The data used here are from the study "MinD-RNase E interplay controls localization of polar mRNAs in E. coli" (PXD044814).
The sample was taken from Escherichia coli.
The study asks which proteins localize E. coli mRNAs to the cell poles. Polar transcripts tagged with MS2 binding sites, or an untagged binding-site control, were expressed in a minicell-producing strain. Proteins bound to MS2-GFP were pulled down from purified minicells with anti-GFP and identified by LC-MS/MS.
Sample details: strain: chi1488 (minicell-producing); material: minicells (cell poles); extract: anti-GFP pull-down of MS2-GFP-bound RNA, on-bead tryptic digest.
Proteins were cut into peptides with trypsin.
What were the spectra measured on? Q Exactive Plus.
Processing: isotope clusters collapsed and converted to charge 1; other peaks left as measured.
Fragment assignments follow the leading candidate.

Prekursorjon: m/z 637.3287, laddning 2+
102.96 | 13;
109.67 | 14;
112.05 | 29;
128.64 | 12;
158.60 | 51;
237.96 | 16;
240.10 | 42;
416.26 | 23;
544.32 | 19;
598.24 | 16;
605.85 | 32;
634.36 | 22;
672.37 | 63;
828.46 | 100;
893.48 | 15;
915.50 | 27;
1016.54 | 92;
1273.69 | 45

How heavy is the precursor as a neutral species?
It comes to 1272.643 Da, via (m/z − 1.00728) × 2.

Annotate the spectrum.
y3 416.26
y4 544.32
y5 672.37
y7 828.46
y8 915.50
y9 1016.54
b2-H2O 240.10

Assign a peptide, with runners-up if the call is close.
EQTSGVQQQIR
P(correct): 0.99

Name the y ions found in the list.
y3, y4, y5, y7, y8 and y9.

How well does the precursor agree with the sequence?
Referenced to the computed m/z of 637.3284, the error is +0.5 ppm.

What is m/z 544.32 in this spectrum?
That peak, m/z 544.32, is y4: the last 4 residues (QQIR), charge 1+.

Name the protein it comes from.
DNA helicase IV (helD, P15038), residues 123 to 133.